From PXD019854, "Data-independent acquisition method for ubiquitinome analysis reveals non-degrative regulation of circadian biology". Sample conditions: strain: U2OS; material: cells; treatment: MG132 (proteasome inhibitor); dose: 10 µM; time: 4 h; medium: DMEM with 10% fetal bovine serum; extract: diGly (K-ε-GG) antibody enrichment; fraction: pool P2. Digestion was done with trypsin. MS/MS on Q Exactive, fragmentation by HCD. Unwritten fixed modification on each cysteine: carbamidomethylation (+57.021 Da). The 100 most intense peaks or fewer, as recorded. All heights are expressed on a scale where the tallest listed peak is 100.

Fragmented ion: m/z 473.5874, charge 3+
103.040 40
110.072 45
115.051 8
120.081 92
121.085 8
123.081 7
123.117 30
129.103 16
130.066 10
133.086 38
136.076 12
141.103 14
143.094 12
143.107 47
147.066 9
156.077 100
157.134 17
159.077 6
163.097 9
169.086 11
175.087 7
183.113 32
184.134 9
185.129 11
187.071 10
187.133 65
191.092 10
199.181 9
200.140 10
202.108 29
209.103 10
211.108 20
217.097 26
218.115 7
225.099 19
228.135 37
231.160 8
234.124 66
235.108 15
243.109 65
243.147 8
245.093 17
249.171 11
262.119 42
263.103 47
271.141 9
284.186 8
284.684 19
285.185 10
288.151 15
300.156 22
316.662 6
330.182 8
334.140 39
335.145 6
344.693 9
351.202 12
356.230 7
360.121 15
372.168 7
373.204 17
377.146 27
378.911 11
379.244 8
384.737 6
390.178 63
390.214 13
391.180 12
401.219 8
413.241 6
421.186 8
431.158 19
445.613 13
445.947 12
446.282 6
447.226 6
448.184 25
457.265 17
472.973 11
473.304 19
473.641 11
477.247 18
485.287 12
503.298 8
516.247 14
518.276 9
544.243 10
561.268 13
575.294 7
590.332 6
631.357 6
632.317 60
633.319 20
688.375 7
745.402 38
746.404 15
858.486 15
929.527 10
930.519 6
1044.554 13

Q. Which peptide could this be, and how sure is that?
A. INFDALLK(+114.04)FSH (0.99)

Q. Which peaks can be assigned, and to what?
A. imm H at 110.072, imm F at 120.081, imm F isotope at 121.085, y1+ at 156.077, a2+ at 200.140, b2-NH3+ at 211.108, y2-H2O+ at 225.099, b2+ at 228.135, y2+ at 243.109, int. DAL at 300.156, y4++ at 316.662, int. FDA at 334.140, int. FDA isotope at 335.145, y3-H2O+ at 372.168, y5++ at 373.204, int. NFD at 377.146, y3+ at 390.178, y3+ isotope at 391.180, int. DALL at 413.241, int. FDAL at 447.226, int. NFDA at 448.184, int. K(+114.04)FS at 477.247, int. LK(+114.04)F at 503.298, b5-NH3+ at 544.243, b5+ at 561.268, int. LK(+114.04)FS at 590.332, y4+ at 632.317, y4+ isotope at 633.319, y5+ at 745.402, y5+ isotope at 746.404, y6+ at 858.486, y7+ at 929.527, y8+ at 1044.554

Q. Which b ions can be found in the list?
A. b2 and b5.

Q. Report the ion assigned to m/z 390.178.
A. The peak at m/z 390.178 is the ion y3+, which here means the last 3 residues (FSH), charge 1+.

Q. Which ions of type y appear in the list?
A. y1, y2, y3, y4, y5, y6, y7 and y8.

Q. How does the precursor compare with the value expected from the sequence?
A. The calculated m/z equals 473.5857; accordingly, the error equals +3.5 ppm.